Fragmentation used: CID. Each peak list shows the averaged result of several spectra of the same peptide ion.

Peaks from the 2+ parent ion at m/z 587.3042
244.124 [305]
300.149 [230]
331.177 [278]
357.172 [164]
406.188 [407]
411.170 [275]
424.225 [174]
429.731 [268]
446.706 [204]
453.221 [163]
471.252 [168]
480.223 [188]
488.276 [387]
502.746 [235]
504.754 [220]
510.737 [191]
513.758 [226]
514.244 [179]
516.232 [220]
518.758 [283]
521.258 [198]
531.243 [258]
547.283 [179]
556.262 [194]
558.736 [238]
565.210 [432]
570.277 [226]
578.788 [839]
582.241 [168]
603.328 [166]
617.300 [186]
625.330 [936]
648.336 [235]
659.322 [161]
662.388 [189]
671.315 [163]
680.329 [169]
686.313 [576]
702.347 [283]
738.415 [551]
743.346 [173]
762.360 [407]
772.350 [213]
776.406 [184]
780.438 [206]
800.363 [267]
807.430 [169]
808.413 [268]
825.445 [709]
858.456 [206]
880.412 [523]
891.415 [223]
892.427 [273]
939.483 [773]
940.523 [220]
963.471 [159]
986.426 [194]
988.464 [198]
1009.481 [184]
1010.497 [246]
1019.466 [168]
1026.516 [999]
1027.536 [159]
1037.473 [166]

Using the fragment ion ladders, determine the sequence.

In neutral form, the 2+ precursor at m/z 587.3042 has a mass of 1172.594 Da.

From the C-terminus, the y series, with water plus one proton (19.018) as its origin:
y(n) 488.276: +469.258 = an unresolved gap
y(n) 625.330: +137.054 = H
y(n) 738.415: +113.085 = L/I
y(n) 825.445: +87.030 = S
y(n) 939.483: +114.038 = N
y(n) 1026.516: +87.033 = S
Going from the last y ion to the whole peptide (MH+): 147.09 = F

Series: b; read from: N-terminus; start: a proton (1.007):
b(n) 686.313: +685.306 = an unresolved gap
b(n) 743.346: +57.033 = G
b(n) 800.363: +57.017 = G
Delta mass, final b ion to full peptide (MH+ minus water): 355.23 = an unresolved gap

That gives FSNSLHGG[355.23]; these steps do not settle the rest. I and L are not distinguished.

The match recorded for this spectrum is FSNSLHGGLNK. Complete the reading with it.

355.23 = LNK (calculated 355.222)
The whole peptide comes to 1172.594 Da, against 1172.594 measured.

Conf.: near certain, 99%
Interpreted peaks: [(244.124, "y2-NH3"), (471.252, "y5-NH3"), (488.276, "y5"), (504.754, "y10-H2O++"), (513.758, "y10++"), (514.244, "b10++"), (531.243, "b5-H2O"), (578.788, "prec-NH3++"), (625.330, "y6"), (686.313, "b6"), (738.415, "y7"), (743.346, "b7"), (800.363, "b8"), (807.430, "y8-H2O"), (808.413, "y8-NH3"), (825.445, "y8"), (939.483, "y9"), (1009.481, "b10-H2O"), (1026.516, "y10"), (1027.536, "y10 isotope")]